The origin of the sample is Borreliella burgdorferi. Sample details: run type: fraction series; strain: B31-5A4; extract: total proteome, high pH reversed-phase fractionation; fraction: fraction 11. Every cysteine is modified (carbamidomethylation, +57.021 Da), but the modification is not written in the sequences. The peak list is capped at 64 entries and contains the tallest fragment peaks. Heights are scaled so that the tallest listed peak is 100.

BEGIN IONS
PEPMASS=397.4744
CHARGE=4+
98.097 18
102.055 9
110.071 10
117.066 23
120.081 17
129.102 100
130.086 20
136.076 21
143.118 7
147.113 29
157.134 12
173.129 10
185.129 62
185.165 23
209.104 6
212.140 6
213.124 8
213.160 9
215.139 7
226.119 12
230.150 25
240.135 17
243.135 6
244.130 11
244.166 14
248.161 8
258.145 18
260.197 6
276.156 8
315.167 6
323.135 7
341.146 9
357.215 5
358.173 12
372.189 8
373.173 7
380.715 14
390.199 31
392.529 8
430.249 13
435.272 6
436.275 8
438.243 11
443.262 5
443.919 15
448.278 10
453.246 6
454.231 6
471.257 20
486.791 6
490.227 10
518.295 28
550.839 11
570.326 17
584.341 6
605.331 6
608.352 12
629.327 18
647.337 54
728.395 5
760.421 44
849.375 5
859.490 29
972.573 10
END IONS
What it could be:
1) IELMQLN(+0.98)LIKNEK - highly likely, 90%
Elemental formula: C70H123N17O22S
Monoisotopic mass: 1585.8749 Da
Explained intensity: 33%
Backbone bonds with an ion: 7 of 12
Stretches of unproven order: I1-E2, L3-Q5, N7-I9
Interpreted peaks:
- 102.06: immonium E
- 129.10: y1-H2O
- 130.09: y1-NH3
- 147.11: y1
- 215.14: a2
- 243.14: b2
- 258.15: y2-H2O
- 276.16: y2
- 372.19: y3-H2O
- 373.17: y3-NH3
- 390.20: y3
- 430.25: y7++
- 486.79: y8++
- 518.30: y4
- 859.49: y7
- 972.57: y8